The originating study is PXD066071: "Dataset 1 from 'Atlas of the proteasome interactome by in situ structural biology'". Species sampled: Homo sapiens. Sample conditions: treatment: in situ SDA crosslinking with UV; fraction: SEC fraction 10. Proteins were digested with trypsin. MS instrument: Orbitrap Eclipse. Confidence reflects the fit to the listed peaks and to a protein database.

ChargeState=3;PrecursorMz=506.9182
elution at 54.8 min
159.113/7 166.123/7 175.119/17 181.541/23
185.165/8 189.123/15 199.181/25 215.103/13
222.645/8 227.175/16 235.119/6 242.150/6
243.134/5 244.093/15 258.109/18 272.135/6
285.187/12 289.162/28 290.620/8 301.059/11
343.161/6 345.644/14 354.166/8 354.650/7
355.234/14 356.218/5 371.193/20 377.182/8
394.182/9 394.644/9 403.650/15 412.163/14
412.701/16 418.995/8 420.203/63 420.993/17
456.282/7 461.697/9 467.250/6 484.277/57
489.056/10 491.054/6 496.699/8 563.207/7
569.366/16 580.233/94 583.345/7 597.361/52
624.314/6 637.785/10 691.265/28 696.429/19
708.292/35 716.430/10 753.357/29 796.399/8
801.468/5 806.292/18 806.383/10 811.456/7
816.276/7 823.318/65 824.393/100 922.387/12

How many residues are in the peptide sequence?
It has 12 residues.

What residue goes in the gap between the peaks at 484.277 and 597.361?
For a gap of 113.084, the match is leucine or isoleucine (L/I), with residue mass 113.084.

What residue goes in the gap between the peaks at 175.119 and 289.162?
The gap is 114.043, which matches asparagine (N), residue mass 114.043.

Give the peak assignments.
175.12 -> y1 +R | 289.16 -> y2 +N | 420.20 -> y3 +M | 580.23 -> y4 +C[Carbamidomethyl] | 290.62 -> y4(2+) | 708.29 -> y5 +Q | 354.65 -> y5(2+) | 823.32 -> y6 +D | 412.16 -> y6(2+) | 922.39 -> y7 +V | 461.70 -> y7(2+) | 227.18 -> b2 +LL | 355.23 -> b3 +Q | 484.28 -> b4 +E | 597.36 -> b5 +I | 696.43 -> b6 +V | 811.46 -> b7 +D | 272.14 -> y2-17 | 563.21 -> y4-17 | 691.27 -> y5-17 | 806.29 -> y6-17 | 403.65 -> y6-17(2+) | 637.79 -> y10-18(2+) | 467.25 -> b4-17 | 199.18 -> a2 | 456.28 -> a4 | 569.37 -> a5 | 215.10 -> internal VD | 242.15 -> internal LQ | 243.13 -> internal EI | 244.09 -> internal DQ | 258.11 -> internal QE | 343.16 -> internal VDQ | 371.19 -> internal LQE

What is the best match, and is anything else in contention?
1. LLQEIVDQC[Carbamidomethyl]MNR (confidence 0.99)